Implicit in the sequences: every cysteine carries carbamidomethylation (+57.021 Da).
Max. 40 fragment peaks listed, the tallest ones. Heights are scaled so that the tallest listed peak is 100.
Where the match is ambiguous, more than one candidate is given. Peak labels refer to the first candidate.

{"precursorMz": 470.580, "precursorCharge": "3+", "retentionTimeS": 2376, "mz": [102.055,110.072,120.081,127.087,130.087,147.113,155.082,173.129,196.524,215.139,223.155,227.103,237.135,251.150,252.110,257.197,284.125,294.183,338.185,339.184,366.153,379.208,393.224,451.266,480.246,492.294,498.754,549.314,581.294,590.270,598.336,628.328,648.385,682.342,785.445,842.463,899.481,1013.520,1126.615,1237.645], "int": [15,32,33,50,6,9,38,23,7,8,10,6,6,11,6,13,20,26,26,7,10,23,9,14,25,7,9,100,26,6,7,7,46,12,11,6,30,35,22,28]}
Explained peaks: y3 379.208, y4 492.294, y5 549.314, y6 648.385, y7 785.445, y7^2 393.224, y8 842.463, y9 899.481, y10 1013.520, y11 1126.615, y12^2 628.328, b2 155.082, b3 284.125, y10-NH3^2 498.754, y12-H2O 1237.645, b12-NH3^2 581.294, a2 127.087, internal PE 227.103, internal HV 237.135, internal GGH 252.110, internal NGGH 366.153, immonium E 102.055, immonium H 110.072, immonium F 120.081
Assignment: GPELNGGHVGIFGR
Estimated confidence: 0.99
Next best: none close
Modifications: none
Chemical formula: C62H96N20O18
Calculated mass: 1408.7211 Da
Share of listed intensity explained: 73%
Bond coverage: 10 of 13
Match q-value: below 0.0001
Source protein: Amidase domain-containing protein (SMACR_06652, A0A8S8ZT50)
Residues: 227-240
Precursor neutral mass: 1408.718 Da
Order taken from the database: G1-P2, F12-R14

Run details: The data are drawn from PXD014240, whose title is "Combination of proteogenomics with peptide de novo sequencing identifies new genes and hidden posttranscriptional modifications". Sample origin: Sordaria macrospora. Digested with trypsin.